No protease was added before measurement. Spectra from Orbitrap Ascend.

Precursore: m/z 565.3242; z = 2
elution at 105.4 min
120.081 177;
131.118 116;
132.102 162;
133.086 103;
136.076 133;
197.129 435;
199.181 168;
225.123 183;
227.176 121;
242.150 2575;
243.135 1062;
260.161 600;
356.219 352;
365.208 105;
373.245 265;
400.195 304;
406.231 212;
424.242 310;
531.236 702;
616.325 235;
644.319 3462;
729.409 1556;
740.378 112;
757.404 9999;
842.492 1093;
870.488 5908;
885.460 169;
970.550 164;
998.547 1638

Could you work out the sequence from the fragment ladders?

Precursor: m/z 565.3242; charge: 2+; neutral mass: 1128.634 Da.

For the y series, read from the C-terminus and start from water plus a proton (19.018):
y1 132.102: +113.084 = L/I
y2 260.161: +128.059 = Q
y3 373.245: +113.084 = L/I
MH+ minus the last y ion: 756.40 = a stretch that the mass alone does not identify

The b series goes from the N-terminus, and its starting value is a proton (1.007):
b? 400.195: +399.188 = a stretch that the mass alone does not identify
b? 531.236: +131.041 = M
b? 644.319: +113.083 = L/I
b? 757.404: +113.085 = L/I
b? 870.488: +113.084 = L/I
b? 998.547: +128.059 = Q
From the last b ion up to MH+ less water: 113.08 = L/I

That gives [399.188]MLLLQL; these steps do not settle the rest. L is written for L/I.

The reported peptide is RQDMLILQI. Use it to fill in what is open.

Gap 399.188 -> RQD (399.187)
Peptide mass: 1128.633 Da (calculated).

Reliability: 99%
Fragment annotation: 132.10 [y(1)], 260.16 [y(2)], 373.25 [y(3)], 400.20 [b(3)], 531.24 [b(4)], 644.32 [b(5)], 757.40 [b(6)], 870.49 [b(7)], 998.55 [b(8)], 242.15 [y(2)-H2O], 243.14 [y(2)-NH3], 356.22 [y(3)-NH3], 740.38 [b(6)-NH3], 616.33 [a(5)], 729.41 [a(6)], 842.49 [a(7)], 970.55 [a(8)], 199.18 [internal LI-CO], 227.18 [internal LI]